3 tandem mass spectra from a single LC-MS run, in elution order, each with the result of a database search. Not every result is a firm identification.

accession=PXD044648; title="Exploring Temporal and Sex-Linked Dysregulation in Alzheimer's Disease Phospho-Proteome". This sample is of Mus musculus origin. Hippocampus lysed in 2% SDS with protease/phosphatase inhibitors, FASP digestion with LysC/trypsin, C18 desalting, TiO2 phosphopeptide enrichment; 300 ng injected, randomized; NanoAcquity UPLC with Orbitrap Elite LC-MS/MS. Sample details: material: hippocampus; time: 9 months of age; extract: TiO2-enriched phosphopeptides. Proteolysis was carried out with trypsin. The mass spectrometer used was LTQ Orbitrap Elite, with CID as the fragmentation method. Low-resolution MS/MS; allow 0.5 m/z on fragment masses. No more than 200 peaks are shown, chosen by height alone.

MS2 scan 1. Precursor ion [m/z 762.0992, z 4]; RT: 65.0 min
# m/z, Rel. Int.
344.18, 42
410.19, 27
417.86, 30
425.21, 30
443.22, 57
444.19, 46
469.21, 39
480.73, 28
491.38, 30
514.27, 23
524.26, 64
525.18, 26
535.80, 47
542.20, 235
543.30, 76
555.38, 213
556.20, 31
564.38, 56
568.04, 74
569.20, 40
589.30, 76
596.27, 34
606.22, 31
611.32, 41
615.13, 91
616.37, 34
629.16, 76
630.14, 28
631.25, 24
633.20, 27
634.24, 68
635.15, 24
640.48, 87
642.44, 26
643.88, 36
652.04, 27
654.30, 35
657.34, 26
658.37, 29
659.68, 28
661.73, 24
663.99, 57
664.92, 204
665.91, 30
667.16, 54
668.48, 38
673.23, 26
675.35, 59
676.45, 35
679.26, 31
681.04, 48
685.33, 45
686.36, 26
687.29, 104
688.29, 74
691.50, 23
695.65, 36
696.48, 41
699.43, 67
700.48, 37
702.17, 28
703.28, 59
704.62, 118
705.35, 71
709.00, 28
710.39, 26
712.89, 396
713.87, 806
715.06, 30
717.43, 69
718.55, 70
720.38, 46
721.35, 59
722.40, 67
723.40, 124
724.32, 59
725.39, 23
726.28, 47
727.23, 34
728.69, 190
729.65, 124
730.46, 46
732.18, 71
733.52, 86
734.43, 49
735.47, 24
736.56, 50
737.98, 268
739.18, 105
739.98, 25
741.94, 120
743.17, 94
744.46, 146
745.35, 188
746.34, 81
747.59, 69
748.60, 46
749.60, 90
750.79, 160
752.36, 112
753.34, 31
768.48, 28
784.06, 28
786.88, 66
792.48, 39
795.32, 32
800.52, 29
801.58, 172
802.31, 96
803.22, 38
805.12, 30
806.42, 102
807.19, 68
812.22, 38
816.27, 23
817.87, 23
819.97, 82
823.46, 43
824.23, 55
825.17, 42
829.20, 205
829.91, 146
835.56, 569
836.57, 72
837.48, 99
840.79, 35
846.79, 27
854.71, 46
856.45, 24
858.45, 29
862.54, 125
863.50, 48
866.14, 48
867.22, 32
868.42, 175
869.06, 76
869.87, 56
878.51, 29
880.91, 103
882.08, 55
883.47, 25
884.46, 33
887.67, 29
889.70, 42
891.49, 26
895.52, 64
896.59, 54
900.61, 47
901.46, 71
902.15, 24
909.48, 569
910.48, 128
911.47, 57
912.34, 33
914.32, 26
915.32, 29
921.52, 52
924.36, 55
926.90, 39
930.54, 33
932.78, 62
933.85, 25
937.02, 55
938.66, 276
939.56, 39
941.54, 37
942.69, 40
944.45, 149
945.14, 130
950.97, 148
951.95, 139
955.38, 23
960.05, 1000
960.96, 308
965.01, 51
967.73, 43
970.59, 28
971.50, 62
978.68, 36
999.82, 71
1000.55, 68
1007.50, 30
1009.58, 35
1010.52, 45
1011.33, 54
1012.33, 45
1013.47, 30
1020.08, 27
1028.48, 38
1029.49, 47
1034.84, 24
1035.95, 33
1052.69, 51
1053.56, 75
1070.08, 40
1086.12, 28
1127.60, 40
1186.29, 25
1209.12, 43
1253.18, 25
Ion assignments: 589.30: y_5+, 837.48: y_14++, 880.91: y_15++ +S, 909.48: y_16++ +G, 960.05: y_17++ +T, 640.48: y_17+++, 745.35: y_20+++ +QSV, 835.56: y_23+++ +SPS, 344.18: b_3+ +TLE, 542.20: b_5+ +VV, 941.54: b_9+, 1028.48: b_10+ +S, 1127.60: b_11+ +V, 687.29: b_14++ +TGS, 750.79: b_16++ +AG, 741.94: b_16-H2O++, 737.98: precursor-H3PO4++++, 543.30: b_5+ 13C
Proposed sequence: TLEVVSPSQSVTGSAGHTPYYQS(ph)PTDEK, probability 0.55 or TLEVVSPSQSVTGSAGHTPYY(ph)QSPTDEK, probability 0.25 or TLEVVSPSQSVTGSAGHTPY(ph)YQSPTDEK, probability 0.15
Too few site-determining ions to place the modification firmly.

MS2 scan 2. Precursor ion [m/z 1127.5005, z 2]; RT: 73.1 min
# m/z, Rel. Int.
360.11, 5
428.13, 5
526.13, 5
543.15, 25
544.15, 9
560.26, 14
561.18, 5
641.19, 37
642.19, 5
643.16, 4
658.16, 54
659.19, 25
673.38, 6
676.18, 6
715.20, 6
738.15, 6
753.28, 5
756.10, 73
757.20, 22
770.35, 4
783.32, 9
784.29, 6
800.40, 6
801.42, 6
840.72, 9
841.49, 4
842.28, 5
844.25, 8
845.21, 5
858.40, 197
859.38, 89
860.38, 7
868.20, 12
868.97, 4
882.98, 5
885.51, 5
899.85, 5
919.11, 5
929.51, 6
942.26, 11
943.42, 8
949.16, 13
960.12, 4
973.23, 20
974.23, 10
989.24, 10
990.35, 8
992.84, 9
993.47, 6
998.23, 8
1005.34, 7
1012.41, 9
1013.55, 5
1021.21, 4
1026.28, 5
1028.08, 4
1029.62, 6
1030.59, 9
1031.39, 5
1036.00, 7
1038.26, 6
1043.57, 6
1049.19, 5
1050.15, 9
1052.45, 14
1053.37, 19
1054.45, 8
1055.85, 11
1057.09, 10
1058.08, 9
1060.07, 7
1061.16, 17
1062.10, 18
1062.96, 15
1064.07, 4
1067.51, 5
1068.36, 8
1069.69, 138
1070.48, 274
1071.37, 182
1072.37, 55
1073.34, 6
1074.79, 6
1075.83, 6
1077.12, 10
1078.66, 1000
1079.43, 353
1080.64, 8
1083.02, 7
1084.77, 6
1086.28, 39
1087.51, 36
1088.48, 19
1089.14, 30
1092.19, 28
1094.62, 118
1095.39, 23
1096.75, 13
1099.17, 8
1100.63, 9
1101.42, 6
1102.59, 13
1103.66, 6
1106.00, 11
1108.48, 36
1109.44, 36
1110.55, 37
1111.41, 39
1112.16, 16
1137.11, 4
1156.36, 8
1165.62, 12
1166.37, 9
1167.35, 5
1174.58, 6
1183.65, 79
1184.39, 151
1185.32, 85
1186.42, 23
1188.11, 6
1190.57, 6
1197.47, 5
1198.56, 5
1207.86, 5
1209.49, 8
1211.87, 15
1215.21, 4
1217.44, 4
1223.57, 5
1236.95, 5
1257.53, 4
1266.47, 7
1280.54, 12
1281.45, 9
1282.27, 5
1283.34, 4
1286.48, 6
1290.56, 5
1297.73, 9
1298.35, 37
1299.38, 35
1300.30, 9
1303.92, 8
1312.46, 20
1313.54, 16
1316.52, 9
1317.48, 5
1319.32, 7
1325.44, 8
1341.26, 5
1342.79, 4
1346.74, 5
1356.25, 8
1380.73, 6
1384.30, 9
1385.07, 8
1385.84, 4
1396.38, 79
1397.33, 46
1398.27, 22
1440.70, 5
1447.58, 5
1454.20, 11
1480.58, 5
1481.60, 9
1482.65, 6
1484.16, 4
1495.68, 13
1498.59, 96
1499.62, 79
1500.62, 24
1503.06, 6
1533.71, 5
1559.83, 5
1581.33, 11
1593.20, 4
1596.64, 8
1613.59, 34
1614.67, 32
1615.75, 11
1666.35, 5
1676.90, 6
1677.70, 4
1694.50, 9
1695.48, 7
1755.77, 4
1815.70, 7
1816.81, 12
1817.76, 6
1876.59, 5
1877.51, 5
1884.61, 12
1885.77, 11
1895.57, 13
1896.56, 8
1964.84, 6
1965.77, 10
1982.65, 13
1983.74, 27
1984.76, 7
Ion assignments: 858.40: y_8+, 1070.48: y_10+ +PD, 1312.46: y_12+ +EI, 1498.59: y_13+ +W, 1613.59: y_14+ +D, 641.19: b_5+, 756.10: b_6+ +D, 1184.39: b_9+ +WEI, 1396.38: b_11+ +PD, 543.15: b_5-H3PO4+, 658.16: b_6-H3PO4+, 1086.28: b_9-H3PO4+, 1298.35: b_11-H3PO4+, 1078.66: precursor-H3PO4++, 544.15: b_5-H3PO4+ 13C, 642.19: b_5+ 13C, 659.19: b_6-H3PO4+ 13C, 757.20: b_6+ 13C, 859.38: y_8+ 13C, 1185.32: b_9+ 13C, 1299.38: b_11-H3PO4+ 13C, 1313.54: y_12+ 13C, 1397.33: b_11+ 13C, 1499.62: y_13+ 13C, 1614.67: y_14+ 13C
Proposed sequence: RDSS(ph)DDWEIPDGQITVGQR, probability 0.45 or RDS(ph)SDDWEIPDGQITVGQR, probability 0.45
Too few site-determining ions to place the modification firmly.

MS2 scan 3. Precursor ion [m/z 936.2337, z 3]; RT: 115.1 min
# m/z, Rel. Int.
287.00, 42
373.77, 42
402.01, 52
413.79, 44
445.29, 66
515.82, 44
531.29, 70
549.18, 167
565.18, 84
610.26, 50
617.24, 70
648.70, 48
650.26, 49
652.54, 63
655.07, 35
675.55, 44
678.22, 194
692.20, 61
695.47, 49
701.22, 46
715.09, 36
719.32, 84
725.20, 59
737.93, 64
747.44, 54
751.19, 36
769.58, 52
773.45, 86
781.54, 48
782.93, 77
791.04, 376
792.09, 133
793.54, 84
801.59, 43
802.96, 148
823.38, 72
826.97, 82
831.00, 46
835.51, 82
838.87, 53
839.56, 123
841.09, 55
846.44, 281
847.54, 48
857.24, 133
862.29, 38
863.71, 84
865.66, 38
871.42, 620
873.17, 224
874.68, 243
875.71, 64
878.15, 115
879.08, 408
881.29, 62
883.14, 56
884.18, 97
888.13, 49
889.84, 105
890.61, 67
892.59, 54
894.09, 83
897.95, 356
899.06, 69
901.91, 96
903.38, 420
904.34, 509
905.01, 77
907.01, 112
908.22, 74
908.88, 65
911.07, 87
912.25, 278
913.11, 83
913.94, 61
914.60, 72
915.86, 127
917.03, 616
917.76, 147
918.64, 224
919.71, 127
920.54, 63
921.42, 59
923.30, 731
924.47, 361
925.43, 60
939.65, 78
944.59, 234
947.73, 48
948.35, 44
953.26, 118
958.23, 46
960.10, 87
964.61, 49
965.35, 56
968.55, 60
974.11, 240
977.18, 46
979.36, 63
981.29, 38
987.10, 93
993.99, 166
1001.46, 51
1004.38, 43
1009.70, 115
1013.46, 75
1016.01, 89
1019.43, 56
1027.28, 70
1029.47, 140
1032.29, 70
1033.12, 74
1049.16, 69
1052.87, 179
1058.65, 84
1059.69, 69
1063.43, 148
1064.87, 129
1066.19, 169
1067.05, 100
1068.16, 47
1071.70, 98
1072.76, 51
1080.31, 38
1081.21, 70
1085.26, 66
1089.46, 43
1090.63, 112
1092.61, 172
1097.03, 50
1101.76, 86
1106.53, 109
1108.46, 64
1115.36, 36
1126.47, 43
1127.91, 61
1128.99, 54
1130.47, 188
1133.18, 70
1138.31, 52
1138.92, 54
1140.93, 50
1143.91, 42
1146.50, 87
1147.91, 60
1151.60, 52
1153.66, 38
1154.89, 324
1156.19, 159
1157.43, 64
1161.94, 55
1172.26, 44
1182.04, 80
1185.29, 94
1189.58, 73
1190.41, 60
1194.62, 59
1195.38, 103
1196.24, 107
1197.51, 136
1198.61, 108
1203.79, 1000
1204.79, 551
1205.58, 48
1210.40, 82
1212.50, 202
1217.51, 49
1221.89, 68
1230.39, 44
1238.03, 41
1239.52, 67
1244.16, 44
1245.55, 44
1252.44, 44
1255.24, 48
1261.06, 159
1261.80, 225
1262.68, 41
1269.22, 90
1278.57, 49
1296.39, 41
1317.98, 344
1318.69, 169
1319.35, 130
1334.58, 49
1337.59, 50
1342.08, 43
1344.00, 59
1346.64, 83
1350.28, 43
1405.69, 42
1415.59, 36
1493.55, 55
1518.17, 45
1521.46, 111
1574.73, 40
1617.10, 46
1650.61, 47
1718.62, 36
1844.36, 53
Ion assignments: 871.42: y_6+, 917.03: y_15++, 1066.19: y_18++ +GLK, 846.44: b_8+, 912.25: b_17++, 1016.01: b_19-H2O++, 903.38: b_17-H2O++ or b_17-NH3++, 847.54: b_8+ 13C
Proposed sequence: LLQSFSGLKSATHLLILLIRLWQR, probability 0.90
Matched intensity: 11%
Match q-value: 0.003
Residues whose order the peaks leave open: L1-S6, G7-L8, S10-L17, I19-R24